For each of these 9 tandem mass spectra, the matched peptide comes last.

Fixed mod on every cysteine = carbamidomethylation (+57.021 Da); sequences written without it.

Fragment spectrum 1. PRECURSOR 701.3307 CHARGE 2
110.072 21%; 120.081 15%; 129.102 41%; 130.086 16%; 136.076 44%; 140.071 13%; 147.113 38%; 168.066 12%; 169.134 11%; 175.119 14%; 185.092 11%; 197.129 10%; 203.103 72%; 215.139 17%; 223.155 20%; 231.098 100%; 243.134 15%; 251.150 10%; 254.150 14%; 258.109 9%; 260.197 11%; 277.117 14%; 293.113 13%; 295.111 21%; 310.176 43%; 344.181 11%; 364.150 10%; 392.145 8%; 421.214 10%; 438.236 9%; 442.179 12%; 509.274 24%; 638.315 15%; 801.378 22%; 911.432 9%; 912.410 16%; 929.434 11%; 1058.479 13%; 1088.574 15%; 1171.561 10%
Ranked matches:
#1 TELEQYEAQYK (99%)
Modified residues: none
Chemical formula: C62H92N14O23
Intensity explained: 70%
Bonds covered: 9 of 10
Residues whose order the peaks leave open: T1-E2
Labelled peaks: 129.102 y1-H2O | 130.086 y1-NH3 | 136.076 immonium Y | 147.113 y1 | 203.103 a2 | 215.139 int. EL-CO | 231.098 b2 | 243.134 int. EL | 258.109 int. EQ | 293.113 int. YE | 310.176 y2 | 344.181 b3 | 364.150 int. YEA | 438.236 y3 | 509.274 y4 | 638.315 y5 | 801.378 y6 | 911.432 y7-H2O | 912.410 y7-NH3 | 929.434 y7 | 1058.479 y8 | 1171.561 y9

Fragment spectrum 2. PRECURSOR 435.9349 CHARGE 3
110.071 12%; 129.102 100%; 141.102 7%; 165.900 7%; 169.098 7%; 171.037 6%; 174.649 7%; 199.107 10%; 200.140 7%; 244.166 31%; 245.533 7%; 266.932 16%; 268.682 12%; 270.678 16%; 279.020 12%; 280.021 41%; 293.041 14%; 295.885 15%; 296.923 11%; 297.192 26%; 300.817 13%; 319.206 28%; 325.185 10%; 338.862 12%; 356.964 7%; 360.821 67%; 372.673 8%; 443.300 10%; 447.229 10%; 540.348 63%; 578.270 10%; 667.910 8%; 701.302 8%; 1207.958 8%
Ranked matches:
#1 TPAKPAVTPAKPK (90%)
Modified residues: none
Chemical formula: C60H104N16O16
Intensity explained: 41%
Bonds covered: 4 of 12
Residues whose order the peaks leave open: T1-P2, A3-T8, A10-K11, P12-K13
Labelled peaks: 129.102 y1-H2O | 199.107 b2 | 244.166 y2 | 270.678 y5^2+ | 297.192 int. PAK | 443.300 y4 | 540.348 y5

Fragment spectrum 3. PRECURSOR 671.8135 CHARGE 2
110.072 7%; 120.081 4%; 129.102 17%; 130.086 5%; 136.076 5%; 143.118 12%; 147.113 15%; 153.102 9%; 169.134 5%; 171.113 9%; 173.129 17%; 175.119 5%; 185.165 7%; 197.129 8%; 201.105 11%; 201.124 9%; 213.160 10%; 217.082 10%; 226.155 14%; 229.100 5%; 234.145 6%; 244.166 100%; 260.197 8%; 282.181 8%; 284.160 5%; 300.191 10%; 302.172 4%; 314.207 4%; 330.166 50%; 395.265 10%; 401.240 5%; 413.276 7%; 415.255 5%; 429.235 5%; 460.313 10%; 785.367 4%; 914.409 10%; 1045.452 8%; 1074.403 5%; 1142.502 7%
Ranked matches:
#1 SIPMESSDYVSK (99%)
Modified residues: none
Chemical formula: C57H91N13O22S
Intensity explained: 23%
Bonds covered: 6 of 11
Residues whose order the peaks leave open: S1-I2, S6-V10
Labelled peaks: 129.102 y1-H2O | 130.086 y1-NH3 | 136.076 immonium Y | 147.113 y1 | 173.129 a2 | 201.124 b2 | 234.145 y2 | 785.367 y7 | 914.409 y8 | 1045.452 y9 | 1142.502 y10

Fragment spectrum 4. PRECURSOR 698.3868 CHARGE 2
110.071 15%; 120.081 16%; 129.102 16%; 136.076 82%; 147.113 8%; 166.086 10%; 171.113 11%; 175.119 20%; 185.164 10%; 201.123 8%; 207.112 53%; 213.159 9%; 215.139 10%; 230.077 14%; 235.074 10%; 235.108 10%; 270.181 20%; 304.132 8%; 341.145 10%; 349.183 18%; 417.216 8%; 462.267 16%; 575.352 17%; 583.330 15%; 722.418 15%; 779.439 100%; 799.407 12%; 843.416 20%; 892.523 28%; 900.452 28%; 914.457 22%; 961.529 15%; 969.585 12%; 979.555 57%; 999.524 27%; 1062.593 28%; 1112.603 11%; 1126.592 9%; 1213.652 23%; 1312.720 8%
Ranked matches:
#1 LGVM[+15.9949]SIGFLLSSR (99%)
Modified residues: oxidation on M4
Chemical formula: C62H106N16O18S
Intensity explained: 47%
Bonds covered: 10 of 12
Residues whose order the peaks leave open: L1-G2
Labelled peaks: 120.081 immonium F | 171.113 b2 | 175.119 y1 | 201.123 int. SI | 235.074 int. M[+15.9949]S | 270.181 b3 | 304.132 int. GVM[+15.9949] | 349.183 y3 | 417.216 b4 | 462.267 y4 | 575.352 y5 | 722.418 y6 | 779.439 y7 | 892.523 y8 | 979.555 y9 | 1062.593 y10-CH4SO | 1126.592 y10

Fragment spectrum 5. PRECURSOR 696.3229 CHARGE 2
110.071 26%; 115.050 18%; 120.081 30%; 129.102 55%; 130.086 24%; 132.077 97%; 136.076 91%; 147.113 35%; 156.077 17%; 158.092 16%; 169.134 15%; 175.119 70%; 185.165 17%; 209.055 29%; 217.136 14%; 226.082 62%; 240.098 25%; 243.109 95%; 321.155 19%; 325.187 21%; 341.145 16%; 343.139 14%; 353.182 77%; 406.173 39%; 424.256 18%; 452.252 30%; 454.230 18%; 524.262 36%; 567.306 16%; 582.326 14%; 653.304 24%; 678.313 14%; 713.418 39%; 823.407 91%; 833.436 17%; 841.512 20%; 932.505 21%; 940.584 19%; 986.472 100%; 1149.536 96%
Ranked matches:
#1 NQYYGLEWYR (99%)
Modified residues: none
Chemical formula: C66H86N16O18
Intensity explained: 49%
Bonds covered: 6 of 9
Residues whose order the peaks leave open: N1-Q2, G5-L6, W8-Y9
Labelled peaks: 136.076 immonium Y | 158.092 y1-NH3 | 175.119 y1 | 226.082 b2-NH3 | 243.109 b2 | 321.155 y2-NH3 | 406.173 b3 | 524.262 y3 | 653.304 y4 | 823.407 y6 | 986.472 y7 | 1149.536 y8

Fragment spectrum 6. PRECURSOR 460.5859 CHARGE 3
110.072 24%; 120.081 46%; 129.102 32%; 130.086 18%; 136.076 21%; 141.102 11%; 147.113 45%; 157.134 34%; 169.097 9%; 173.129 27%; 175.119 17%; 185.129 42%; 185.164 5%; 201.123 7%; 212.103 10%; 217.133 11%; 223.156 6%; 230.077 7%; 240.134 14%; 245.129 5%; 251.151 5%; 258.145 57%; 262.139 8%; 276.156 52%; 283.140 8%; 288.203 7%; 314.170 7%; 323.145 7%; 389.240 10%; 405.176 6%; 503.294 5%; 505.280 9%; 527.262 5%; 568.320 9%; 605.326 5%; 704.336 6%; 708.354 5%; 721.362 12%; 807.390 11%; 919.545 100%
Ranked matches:
#1 APFPNATLANHVK (90%)
Modified residues: none
Chemical formula: C63H98N18O17
Intensity explained: 37%
Bonds covered: 4 of 12
Residues whose order the peaks leave open: A1-P2, F3-N5, A6-L8, A9-V12
Labelled peaks: 110.072 immonium H | 120.081 immonium F | 129.102 y1-H2O | 130.086 y1-NH3 | 141.102 a2 | 147.113 y1 | 169.097 b2 | 276.156 y5-NH3^2+ | 283.140 int. PNA | 323.145 int. ANH | 527.262 b5 | 568.320 y5

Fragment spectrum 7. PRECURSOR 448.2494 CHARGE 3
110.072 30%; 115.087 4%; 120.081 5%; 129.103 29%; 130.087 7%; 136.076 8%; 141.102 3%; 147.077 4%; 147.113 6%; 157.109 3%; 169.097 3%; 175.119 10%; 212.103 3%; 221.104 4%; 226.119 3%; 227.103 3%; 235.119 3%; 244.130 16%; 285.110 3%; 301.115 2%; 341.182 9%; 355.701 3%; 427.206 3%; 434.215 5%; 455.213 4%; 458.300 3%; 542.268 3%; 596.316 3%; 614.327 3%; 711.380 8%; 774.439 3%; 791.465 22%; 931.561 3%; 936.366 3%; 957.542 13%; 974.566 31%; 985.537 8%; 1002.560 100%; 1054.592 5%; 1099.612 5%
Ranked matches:
#1 RQVRPPGPNPPQ (90%)
Modified residues: none
Chemical formula: C58H95N21O16
Intensity explained: 54%
Bonds covered: 4 of 11
Residues whose order the peaks leave open: R1-G7, P8-N9
Labelled peaks: 147.077 y1 | 212.103 int. PN | 226.119 y2-H2O | 227.103 y2-NH3 | 244.130 y2 | 341.182 y3 | 774.439 b7-NH3 | 791.465 b7 | 974.566 a9 | 985.537 b9-NH3 | 1002.560 b9 | 1099.612 b10

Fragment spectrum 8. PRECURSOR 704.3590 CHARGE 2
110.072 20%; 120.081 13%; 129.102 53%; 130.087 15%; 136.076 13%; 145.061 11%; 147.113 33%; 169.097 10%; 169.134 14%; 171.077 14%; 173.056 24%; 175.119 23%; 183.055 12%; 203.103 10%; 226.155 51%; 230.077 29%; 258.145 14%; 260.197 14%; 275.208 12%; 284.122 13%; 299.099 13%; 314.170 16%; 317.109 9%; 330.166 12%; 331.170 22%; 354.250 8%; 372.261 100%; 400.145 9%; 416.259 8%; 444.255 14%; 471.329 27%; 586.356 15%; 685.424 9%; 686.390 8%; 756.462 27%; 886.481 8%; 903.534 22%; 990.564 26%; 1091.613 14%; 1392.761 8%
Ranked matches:
#1 DGGSTSFAVDVPKK (99%)
Modified residues: none
Chemical formula: C61H98N16O22
Intensity explained: 69%
Bonds covered: 12 of 13
Residues whose order the peaks leave open: D1-G2
Labelled peaks: 120.081 immonium F | 129.102 y1-H2O | 130.087 y1-NH3 | 145.061 a2 | 147.113 y1 | 173.056 b2 | 226.155 int. PK | 230.077 b3 | 275.208 y2 | 299.099 b4-H2O | 314.170 int. VDV | 317.109 b4 | 354.250 y3-H2O | 372.261 y3 | 400.145 b5-H2O | 471.329 y4 | 586.356 y5 | 685.424 y6 | 756.462 y7 | 903.534 y8 | 990.564 y9 | 1091.613 y10

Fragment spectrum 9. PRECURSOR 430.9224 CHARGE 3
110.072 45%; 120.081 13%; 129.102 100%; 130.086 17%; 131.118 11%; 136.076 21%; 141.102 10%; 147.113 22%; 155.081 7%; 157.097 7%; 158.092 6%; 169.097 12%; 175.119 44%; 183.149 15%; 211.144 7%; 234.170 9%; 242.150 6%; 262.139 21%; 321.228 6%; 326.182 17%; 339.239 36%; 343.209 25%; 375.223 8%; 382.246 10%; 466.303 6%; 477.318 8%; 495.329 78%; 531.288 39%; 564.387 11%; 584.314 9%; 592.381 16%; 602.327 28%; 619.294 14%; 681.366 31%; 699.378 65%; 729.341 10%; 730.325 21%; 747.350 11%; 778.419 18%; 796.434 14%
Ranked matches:
#1 GVKPIPPATSPAR (99%)
Modified residues: none
Chemical formula: C58H99N17O16
Intensity explained: 71%
Bonds covered: 8 of 12
Residues whose order the peaks leave open: G1-V2, K3-P4, T9-S10, P11-A12
Labelled peaks: 129.102 a2 | 141.102 int. PA-CO | 157.097 b2 | 158.092 y1-NH3 | 169.097 int. PA | 175.119 y1 | 183.149 int. PI-CO | 211.144 int. PI | 326.182 y3-NH3 | 339.239 int. KPI | 343.209 y3 | 382.246 b4 | 477.318 b5-H2O | 495.329 b5 | 531.288 y5 | 564.387 a6 | 584.314 y6-H2O | 592.381 b6 | 602.327 y6 | 681.366 y7-H2O | 699.378 y7 | 778.419 y8-H2O | 796.434 y8

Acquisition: Organisms in this study: Spodoptera frugiperda and Trichoplusia ni. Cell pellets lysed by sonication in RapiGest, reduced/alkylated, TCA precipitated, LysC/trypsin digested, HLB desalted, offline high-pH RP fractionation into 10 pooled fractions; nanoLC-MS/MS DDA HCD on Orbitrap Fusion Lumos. Digestion of the proteins employed trypsin. Fragment peaks have been charge-reduced to 1+ wherever their charge could be determined.